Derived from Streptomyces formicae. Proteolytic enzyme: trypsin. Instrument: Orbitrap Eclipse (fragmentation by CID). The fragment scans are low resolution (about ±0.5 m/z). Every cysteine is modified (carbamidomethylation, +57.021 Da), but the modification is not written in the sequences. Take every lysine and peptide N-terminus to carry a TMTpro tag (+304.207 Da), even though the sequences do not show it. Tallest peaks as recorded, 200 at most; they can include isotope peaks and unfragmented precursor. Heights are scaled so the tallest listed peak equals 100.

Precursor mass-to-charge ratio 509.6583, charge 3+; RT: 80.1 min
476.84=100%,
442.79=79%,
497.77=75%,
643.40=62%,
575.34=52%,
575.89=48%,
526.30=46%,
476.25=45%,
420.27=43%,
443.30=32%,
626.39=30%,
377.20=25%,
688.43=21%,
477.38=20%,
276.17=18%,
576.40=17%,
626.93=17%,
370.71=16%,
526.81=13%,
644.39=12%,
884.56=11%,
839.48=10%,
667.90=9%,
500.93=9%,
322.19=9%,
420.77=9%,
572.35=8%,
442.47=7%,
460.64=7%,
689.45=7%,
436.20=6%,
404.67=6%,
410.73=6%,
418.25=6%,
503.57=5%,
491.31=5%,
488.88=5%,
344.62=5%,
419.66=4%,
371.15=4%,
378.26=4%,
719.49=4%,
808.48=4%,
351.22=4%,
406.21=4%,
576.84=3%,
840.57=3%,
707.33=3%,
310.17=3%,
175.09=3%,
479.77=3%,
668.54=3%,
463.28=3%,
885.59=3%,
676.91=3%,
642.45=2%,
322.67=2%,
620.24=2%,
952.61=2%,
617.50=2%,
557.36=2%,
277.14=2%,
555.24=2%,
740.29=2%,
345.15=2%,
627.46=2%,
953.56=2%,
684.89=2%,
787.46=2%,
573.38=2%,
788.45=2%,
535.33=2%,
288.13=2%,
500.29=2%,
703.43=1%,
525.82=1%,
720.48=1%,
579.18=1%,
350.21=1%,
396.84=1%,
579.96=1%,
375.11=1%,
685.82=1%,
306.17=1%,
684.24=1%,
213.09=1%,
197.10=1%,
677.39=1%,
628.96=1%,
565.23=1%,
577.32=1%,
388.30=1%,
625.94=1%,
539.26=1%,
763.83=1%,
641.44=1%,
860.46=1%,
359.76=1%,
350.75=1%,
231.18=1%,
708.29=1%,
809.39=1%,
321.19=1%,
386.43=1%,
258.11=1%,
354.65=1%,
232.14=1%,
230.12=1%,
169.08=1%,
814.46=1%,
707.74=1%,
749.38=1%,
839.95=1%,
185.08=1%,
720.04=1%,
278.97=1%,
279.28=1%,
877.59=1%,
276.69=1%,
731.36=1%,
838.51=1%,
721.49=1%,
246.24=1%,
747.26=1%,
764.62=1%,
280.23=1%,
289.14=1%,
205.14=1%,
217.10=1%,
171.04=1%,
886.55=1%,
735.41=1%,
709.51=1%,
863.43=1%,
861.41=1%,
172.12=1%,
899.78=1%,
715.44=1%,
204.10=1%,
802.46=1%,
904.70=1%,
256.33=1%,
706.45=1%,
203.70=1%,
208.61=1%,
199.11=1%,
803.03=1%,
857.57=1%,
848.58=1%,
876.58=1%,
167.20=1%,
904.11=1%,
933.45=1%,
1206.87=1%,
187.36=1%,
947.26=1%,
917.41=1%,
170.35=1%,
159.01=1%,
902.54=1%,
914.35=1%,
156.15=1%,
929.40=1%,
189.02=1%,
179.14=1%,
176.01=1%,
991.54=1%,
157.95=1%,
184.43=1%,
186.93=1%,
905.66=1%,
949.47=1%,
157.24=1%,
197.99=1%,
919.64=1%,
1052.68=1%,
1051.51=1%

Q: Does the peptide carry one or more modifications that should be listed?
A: Nope.

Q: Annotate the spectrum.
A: 175.09 y1 +R; 276.17 y2 +T; 377.20 y3 +T; 476.25 y4 +V; 575.34 y5 +V; 688.43 y6 +L; 344.62 y6++; 884.56 y8 +PV; 442.79 y8++; 418.25 b1 +L; 572.35 b3 +PG; 643.40 b4 +A; 322.19 b4++; 370.71 b5++ +P; 839.48 b6 +V; 420.27 b6++; 952.61 b7 +L; 476.84 b7++; 526.30 b8++ +V; 575.89 b9++ +V; 626.39 b10++ +T; 676.91 b11++ +T; 557.36 y5-H2O; 497.77 y10-H2O++; 617.50 b10-H2O++; 667.90 b11-H2O++; 378.26 y3 iso1; 573.38 b3 iso1; 644.39 b4 iso1; 689.45 y6 iso1; 885.59 y8 iso1

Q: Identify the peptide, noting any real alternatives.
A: LPGAPVLVVTTR (very strong)

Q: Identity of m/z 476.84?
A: What appears at m/z 476.84 is b7++, namely the first 7 residues (LPGAPVL), charge 2+.

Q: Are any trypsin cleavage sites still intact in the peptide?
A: None present.

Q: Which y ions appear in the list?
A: y1, y2, y3, y4, y5, y6 and y8.